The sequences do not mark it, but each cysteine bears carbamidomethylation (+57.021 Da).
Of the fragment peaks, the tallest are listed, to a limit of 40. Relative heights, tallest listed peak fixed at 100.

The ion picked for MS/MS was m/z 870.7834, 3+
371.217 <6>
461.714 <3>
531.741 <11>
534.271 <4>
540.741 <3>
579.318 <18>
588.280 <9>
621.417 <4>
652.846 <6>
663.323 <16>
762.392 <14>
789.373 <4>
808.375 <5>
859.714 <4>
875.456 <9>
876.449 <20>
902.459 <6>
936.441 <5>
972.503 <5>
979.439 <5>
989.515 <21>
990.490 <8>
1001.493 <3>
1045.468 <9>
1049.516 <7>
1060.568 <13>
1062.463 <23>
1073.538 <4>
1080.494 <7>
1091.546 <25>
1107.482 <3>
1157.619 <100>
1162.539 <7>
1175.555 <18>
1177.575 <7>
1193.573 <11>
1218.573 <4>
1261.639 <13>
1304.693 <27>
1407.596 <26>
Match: LYQM[+15.9949]QQNGTLLFPAINVNDSVTK (0.99)
Elemental formula: C115H184N30O37S | Cleavages seen: 11 of 22 | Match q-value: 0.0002 | Precursor neutral mass: 2609.328 Da | Stretches of unproven order: L1-Q6, N7-G8, N18-K23
Peaks accounted for: y11 2+ at 579.318, y12 2+ at 652.846, y6 at 663.323, y7 at 762.392, b6 at 808.375, y8 at 876.449, y9-NH3 at 972.503, b8 at 979.439, y9 at 989.515, y10 at 1060.568, b9-H2O at 1062.463, b9 at 1080.494, y11 at 1157.619, b10-H2O at 1175.555, b10 at 1193.573, y12 at 1304.693

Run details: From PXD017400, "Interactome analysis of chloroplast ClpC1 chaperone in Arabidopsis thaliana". Organism(s): Arabidopsis thaliana. Sample details: material: rosette leaf, StrepTactin affinity eluate. The protein sample was treated with trypsin for digestion. The mass spectrometer used for acquisition was Q Exactive.